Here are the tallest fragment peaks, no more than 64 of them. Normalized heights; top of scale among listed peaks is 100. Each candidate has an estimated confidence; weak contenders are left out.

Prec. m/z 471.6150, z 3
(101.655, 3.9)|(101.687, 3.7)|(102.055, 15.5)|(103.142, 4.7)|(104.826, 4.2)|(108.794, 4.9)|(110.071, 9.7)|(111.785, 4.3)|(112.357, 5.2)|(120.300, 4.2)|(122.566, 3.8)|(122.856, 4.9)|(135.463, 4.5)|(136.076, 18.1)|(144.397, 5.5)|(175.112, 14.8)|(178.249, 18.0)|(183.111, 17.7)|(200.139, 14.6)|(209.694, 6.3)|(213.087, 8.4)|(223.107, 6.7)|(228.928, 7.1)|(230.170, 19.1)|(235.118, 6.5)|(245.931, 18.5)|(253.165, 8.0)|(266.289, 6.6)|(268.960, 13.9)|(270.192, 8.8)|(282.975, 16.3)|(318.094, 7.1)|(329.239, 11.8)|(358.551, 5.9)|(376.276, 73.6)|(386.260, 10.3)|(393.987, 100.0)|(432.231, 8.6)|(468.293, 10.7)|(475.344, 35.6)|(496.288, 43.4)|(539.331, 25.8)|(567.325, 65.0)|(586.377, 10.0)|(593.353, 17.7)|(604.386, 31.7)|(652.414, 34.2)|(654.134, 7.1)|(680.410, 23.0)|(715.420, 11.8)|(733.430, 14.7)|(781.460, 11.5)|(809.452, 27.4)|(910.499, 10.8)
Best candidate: RLPEAIEEVK(tmt)
Reliability: 99%
Lower-ranked matches: n/a
Mods: a TMT 6/10/11-plex tag on K10; Calculated monoisotopic mass: 1411.8238 Da; Bonds covered: 7 of 9; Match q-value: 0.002; Source protein: Glyoxylate reductase/hydroxypyruvate reductase (GRHPR, Q9UBQ7); Protein positions: 125-134; Measured neutral mass: 1411.823 Da; Residues whose order the peaks leave open: R1-L2, P3-E4
Marked peaks:
376.276 y1+
475.344 y2+
604.386 y3+
733.430 y4+
270.192 b2+
496.288 b4+
567.325 b5+
680.410 b6+
809.452 b7+
586.377 y3-H2O+
715.420 y4-H2O+
253.165 b2-NH3+
468.293 a4+
539.331 a5+
652.414 a6+
781.460 a7+
102.055 immonium E
230.170 whole tag

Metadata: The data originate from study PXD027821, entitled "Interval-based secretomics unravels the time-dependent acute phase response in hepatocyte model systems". Sample source (organism): Homo sapiens. Enzyme: trypsin. What were the spectra measured on? Q Exactive.